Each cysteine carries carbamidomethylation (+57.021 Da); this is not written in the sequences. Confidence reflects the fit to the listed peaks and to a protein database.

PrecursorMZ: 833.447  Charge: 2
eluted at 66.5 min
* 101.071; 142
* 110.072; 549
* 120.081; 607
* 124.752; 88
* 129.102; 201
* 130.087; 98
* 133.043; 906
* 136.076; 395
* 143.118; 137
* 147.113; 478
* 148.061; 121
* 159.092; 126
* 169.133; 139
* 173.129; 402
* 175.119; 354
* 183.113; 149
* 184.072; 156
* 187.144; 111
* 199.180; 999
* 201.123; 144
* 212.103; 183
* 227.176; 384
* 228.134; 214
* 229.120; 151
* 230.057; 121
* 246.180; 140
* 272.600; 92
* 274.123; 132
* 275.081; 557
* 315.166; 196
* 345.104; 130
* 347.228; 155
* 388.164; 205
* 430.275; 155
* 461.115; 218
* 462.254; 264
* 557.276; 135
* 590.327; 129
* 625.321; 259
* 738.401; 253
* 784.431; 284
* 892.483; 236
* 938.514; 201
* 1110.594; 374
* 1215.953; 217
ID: LLCNLNSILYDTVK
Estimated confidence: very strong
Mods: only the fixed ones | Chemical formula: C74H124N18O23S | Explained intensity: 44% | Cleavages seen: 8 of 13 | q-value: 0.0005 | Observed mass: 1664.879 Da | Termini: one end was not made by the enzyme | Residues whose order the peaks leave open: C3-N6, S7-I8
Fragment annotation: y1-H2O 129.10; y1-NH3 130.09; imm. C(cam) 133.04; imm. Y 136.08; y1 147.11; a2 199.18; b2 227.18; y2 246.18; int. LNS 315.17; y3 347.23; int. LCN 388.16; y4 462.25; y5 625.32; y6 738.40; y8 938.51

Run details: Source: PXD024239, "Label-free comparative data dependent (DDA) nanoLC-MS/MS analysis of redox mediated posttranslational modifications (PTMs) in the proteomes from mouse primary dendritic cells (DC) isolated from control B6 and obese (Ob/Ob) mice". Taxonomy: Mus musculus. Peptides were produced with trypsin as the protease. Analysis was carried out on Q Exactive HF.